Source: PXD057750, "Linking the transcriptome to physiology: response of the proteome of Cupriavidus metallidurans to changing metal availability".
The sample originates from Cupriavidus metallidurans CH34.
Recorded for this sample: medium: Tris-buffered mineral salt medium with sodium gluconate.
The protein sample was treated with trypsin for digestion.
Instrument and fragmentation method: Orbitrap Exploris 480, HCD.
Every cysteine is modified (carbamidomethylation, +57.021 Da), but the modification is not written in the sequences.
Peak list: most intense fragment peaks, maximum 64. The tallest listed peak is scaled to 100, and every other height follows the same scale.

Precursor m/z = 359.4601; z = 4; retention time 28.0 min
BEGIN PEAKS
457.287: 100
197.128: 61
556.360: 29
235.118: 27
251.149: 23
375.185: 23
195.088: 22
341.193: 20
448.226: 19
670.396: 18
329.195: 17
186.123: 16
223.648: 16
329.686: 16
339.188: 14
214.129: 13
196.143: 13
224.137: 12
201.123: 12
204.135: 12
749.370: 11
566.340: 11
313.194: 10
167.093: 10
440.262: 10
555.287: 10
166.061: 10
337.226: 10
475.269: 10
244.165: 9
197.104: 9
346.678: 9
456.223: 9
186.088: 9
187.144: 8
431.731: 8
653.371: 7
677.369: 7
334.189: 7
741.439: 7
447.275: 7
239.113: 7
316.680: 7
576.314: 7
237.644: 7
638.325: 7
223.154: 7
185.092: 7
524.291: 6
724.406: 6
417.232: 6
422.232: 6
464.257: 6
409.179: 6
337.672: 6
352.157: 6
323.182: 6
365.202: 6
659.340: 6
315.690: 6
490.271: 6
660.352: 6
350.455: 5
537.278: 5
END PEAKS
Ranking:
1. QILHTTANVGRPK, probability 90%
Modifications: none
Calculated monoisotopic mass: 1433.8103 Da
Cleavages seen: 5 of 12
Protein match: Molybdopterin-synthase adenylyltransferase (moeB, Q1LRU1)
Taxon: Cupriavidus metallidurans
Residues whose order the peaks leave open: Q1-T6, G10-R11, P12-K13
Ions assigned: {"186.123": "y5 3+", "224.137": "y6 3+", "237.644": "b4-H2O 2+", "244.165": "y2", "337.226": "b3-H2O", "440.262": "y4-NH3", "457.287": "y4", "475.269": "b4-NH3", "556.360": "y5", "576.314": "b5-NH3", "653.371": "y6-NH3", "670.396": "y6", "724.406": "y7-NH3", "741.439": "y7"}
Another precursor seems to contribute: TKPHVNVGTIGHVDHGK, charge 5, m/z 360.00; its peaks: y2 204.135, y3 341.193, b4 464.257, y5 555.287, b6 677.369, y7 749.370